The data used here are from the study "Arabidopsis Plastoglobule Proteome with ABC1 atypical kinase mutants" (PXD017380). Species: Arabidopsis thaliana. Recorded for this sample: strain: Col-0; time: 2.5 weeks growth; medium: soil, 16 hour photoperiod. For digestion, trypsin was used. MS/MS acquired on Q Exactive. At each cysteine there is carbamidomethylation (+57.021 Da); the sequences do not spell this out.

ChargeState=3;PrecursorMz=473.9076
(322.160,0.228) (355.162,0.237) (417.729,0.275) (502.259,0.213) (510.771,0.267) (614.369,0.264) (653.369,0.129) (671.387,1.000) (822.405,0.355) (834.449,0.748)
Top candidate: GNDLWYGPDRVK
Probability: 90%
PTMs: none
Bonds covered: 4 of 11
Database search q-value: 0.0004
Protein: Chlorophyll a-b binding protein 3, chloroplastic (LHCB3, Q9S7M0)
Protein positions: 43-54
Organism: Arabidopsis thaliana
Peptide ends: one end was not made by the enzyme
Order not fixed by the main ion series: G1-L4, P8-K12
Interpreted peaks: 614.369: y5; 671.387: y6 +G; 834.449: y7 +Y; 417.729: y7 2+; 510.771: y8 2+ +W; 653.369: y6-H2O; 502.259: y8-NH3 2+